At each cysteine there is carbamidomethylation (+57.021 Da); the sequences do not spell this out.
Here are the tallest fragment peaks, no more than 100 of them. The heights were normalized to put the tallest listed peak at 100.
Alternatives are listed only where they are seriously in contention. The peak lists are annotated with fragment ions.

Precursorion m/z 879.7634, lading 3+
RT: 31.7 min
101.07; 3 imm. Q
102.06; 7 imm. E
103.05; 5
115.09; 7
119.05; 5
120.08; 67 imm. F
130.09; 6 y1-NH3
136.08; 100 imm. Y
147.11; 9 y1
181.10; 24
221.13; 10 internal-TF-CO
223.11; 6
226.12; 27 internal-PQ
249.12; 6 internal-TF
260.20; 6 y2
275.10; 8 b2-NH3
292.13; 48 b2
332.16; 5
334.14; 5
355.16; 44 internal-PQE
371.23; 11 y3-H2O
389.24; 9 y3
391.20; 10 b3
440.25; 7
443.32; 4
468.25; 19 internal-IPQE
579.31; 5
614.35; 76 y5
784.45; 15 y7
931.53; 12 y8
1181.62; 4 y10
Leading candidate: YQVSGDNTELTFTSYFGIPQEIK (90%)
Mods: none
Monoisotopic mass: 2636.2646 Da
Matched intensity: 87%
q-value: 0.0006
Observed mass: 2636.268 Da

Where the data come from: Enzyme used for proteolysis: trypsin. The spectra were recorded on Q Exactive.